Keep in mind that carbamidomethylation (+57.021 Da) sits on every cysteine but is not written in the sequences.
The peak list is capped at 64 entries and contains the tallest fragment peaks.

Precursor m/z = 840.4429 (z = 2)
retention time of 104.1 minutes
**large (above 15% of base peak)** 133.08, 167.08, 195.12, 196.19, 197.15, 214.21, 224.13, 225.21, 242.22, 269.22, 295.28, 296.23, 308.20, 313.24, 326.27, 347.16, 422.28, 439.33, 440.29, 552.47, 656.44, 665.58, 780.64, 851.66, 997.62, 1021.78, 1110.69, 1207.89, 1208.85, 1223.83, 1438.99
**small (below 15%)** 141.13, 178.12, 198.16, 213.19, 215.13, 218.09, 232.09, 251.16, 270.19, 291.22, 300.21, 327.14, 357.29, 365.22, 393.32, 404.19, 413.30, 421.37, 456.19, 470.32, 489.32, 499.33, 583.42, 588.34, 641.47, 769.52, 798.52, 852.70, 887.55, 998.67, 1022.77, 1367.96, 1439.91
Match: QLACGEGLADLIIGHL (almost certain)
Calculated mass: 1678.8712 Da | Precursor mass error: +0.0 ppm | Intensity explained: 63% | Bonds covered: 11 of 15 | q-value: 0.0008 | Termini: one end was not made by the enzyme | Order not fixed by the main ion series: Q1-L2, G5-E6, G7-L8, H15-L16
Annotation: 214.21: a2+, 224.13: b2-H2O+, 242.22: b2+, 251.16: y2-H2O+, 269.22: y2+, 295.28: b3-H2O+, 296.23: b3-NH3+, 308.20: y3-H2O+, 313.24: b3+, 326.27: y3+, 421.37: y4-H2O+, 439.33: y4+, 440.29: y4+ M+1, 456.19: b4-NH3+, 552.47: y5+, 641.47: b6-H2O+, 665.58: y6+, 780.64: y7+, 851.66: y8+, 852.70: y8+ M+1, 997.62: b10-H2O+, 998.67: b10-H2O+ M+1, 1021.78: y10+, 1022.77: y10+ M+1, 1110.69: b11-H2O+, 1207.89: y12+, 1208.85: y12+ M+1, 1223.83: b12-H2O+, 1367.96: y13+, 1438.99: y14+, 1439.91: y14+ M+1

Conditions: Proteins were proteolysed with trypsin. Fragmentation: HCD. MS2 resolution: low (0.5 m/z tolerance).